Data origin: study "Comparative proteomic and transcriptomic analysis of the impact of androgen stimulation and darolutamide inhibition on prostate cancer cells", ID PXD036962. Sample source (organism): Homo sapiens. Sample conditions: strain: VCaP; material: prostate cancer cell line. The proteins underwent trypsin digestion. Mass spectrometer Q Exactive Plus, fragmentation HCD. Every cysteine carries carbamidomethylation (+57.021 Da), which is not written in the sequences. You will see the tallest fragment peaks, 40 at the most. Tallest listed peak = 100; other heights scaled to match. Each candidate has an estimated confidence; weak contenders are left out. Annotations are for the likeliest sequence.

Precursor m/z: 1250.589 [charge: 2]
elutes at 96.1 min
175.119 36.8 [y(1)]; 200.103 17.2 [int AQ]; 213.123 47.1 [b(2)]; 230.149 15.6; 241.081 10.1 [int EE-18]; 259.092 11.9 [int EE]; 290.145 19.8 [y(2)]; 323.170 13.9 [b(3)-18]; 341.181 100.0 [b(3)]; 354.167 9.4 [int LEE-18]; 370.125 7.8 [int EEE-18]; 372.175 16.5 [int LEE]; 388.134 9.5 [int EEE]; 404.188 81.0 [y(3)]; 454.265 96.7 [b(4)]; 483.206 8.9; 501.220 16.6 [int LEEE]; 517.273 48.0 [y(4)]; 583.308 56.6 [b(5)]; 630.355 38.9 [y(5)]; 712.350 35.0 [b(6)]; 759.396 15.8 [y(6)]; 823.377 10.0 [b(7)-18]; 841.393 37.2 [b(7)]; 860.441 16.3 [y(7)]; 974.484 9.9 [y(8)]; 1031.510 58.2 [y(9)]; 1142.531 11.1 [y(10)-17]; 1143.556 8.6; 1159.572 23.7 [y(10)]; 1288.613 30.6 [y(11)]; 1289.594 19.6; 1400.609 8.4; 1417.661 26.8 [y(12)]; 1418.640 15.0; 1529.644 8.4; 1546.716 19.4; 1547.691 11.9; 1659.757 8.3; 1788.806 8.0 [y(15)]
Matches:
#1 (+27.99)-IAQLEEELEEEQGNTELINDR - 90%
PTMs: formylation on the N-terminus
Elemental formula: C103H166N28O44
Share of listed intensity explained: 88%
Cleavages seen: 18 of 20
Source protein: Myosin-9 (MYH9, P35579)
Measured neutral mass: 2499.163 Da